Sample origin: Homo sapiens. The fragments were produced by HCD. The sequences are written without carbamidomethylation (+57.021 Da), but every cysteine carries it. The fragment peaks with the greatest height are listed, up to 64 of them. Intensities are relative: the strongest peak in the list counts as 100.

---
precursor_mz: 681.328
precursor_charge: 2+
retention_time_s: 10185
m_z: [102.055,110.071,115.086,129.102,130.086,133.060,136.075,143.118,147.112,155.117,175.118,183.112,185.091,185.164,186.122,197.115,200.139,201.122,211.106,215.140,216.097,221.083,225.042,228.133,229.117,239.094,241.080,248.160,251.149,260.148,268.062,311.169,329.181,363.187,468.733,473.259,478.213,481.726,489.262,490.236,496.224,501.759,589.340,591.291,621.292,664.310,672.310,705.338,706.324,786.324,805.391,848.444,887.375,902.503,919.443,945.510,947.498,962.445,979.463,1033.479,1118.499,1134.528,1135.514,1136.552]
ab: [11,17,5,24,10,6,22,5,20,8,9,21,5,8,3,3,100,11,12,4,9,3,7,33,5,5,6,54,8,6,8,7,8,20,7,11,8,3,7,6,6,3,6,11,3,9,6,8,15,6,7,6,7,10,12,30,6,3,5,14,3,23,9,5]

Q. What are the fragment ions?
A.
y1-H2O	129.10
y1-NH3	130.09
y1	147.11
a2	200.14
int DL-CO	201.12
b2-NH3	211.11
int LT	215.14
int TN	216.10
b2	228.13
int DL	229.12
y2	248.16
b3-H2O	311.17
b3	329.18
y3	363.19
y4	478.21
y5	591.29
y6	706.32
y7	805.39
y8	919.44
y9	1033.48
y10	1134.53

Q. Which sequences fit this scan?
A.
#1 NLTNNVDLDN[Deamidated]TK [99%]

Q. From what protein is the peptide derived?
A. CDK-activating kinase assembly factor MAT1 (MNAT1, P51948), residues 108 to 119.